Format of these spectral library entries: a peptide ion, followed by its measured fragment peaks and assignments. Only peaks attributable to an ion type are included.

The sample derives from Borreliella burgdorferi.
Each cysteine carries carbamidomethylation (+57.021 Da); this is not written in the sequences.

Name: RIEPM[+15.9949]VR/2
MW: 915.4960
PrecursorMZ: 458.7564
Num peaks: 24
84.044 4 immonium E-H2O
86.096 14 immonium L/I
102.055 2 immonium E
112.087 2 immonium R-NH3
157.108 2 y1-H2O+
158.092 2 y1-NH3+
175.119 7 y1+
240.134 1 b4-NH3++
242.198 2 a2+
257.161 3 y2-NH3+
274.188 2 y2+
399.236 5 b3+
426.757 100 parent-CH4SO++
449.752 2 parent-H2O++
450.246 3 parent-NH3++
454.278 4 y4-CH4SO+
518.275 2 y4+
579.327 3 b5-CH4SO+
583.322 2 y5-CH4SO+
643.325 2 b5+
647.320 2 y5+
678.395 3 b6-CH4SO+
696.409 3 y6-CH4SO+
760.404 2 y6+
Estimated confidence: 0.99